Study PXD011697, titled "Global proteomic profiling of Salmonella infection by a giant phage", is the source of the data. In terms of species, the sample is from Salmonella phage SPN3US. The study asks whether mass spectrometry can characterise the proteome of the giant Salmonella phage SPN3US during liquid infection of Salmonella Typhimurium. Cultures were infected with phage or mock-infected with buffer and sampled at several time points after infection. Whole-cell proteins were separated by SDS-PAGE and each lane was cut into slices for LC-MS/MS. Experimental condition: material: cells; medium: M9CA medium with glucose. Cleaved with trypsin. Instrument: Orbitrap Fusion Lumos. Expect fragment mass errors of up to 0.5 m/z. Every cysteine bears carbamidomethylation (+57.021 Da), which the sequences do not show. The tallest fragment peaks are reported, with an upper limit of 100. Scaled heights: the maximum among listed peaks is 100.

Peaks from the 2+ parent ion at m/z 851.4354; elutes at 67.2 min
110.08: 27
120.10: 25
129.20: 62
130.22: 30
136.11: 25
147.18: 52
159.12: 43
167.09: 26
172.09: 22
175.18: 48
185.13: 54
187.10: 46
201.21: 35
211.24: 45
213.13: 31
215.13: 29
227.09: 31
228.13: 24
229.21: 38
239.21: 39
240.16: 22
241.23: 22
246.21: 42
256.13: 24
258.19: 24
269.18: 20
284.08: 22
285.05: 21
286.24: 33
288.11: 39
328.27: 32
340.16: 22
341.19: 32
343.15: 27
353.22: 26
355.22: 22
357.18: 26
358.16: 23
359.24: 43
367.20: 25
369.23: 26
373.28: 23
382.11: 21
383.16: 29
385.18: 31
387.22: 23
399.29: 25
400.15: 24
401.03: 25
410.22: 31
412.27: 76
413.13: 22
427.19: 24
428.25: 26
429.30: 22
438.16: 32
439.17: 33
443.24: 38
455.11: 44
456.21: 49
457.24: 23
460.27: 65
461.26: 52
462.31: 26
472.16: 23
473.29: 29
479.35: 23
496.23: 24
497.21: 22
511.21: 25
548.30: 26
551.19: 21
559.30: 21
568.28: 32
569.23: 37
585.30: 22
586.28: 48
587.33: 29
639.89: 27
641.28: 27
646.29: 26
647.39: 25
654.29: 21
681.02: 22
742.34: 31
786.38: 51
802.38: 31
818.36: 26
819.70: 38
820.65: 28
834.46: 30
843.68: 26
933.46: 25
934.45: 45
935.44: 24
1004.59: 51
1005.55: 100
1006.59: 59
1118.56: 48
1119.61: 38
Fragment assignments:
y1	147.18
a2	159.12
b2	187.10
y2	246.21
b3-NH3	284.08
b4-H2O	340.16
y3-H2O or b4-NH3	341.19
b4	358.16
y3	359.24
y4	460.27
b5	472.16
y5 or y11++	559.30
b6-NH3	568.28
b6	585.30
y6	646.29
y8	818.36
y9	933.46
y10	1004.59
Potential peptides:
1. DANGNLLADGDSVTIVK (0.99)
Mods: none | Chemical formula: C71H120N20O28